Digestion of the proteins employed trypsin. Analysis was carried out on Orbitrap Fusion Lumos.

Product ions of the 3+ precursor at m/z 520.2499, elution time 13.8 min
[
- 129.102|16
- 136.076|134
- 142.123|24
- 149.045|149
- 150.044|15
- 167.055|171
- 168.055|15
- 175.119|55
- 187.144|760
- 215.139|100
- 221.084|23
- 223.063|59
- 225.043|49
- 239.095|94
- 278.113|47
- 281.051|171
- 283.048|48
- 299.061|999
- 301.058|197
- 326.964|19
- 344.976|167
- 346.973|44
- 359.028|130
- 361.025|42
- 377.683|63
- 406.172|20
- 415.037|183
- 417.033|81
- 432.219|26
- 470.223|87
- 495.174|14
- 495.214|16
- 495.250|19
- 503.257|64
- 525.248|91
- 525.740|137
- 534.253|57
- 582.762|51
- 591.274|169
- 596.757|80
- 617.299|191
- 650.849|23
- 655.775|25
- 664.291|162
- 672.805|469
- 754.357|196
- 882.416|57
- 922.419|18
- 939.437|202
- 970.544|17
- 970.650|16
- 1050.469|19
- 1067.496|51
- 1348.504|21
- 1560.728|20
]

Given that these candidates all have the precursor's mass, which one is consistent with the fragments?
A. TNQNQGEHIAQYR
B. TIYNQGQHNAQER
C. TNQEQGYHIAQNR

TIYNQGQHNAQER, listed as B.

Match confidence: very strong, 99%
Labelled peaks: [(175.119, "y1"), (432.219, "y3"), (503.257, "y4"), (617.299, "y5"), (754.357, "y6"), (377.683, "y6++"), (882.416, "y7"), (939.437, "y8"), (470.223, "y8++"), (1067.496, "y9"), (534.253, "y9++"), (591.274, "y10++"), (672.805, "y11++"), (215.139, "b2"), (922.419, "y8-NH3"), (1050.469, "y9-NH3"), (525.248, "y9-H2O++"), (525.740, "y9-NH3++"), (582.762, "y10-NH3++"), (664.291, "y11-NH3++"), (187.144, "a2"), (278.113, "internal YN"), (406.172, "internal YNQ"), (136.076, "immonium Y")]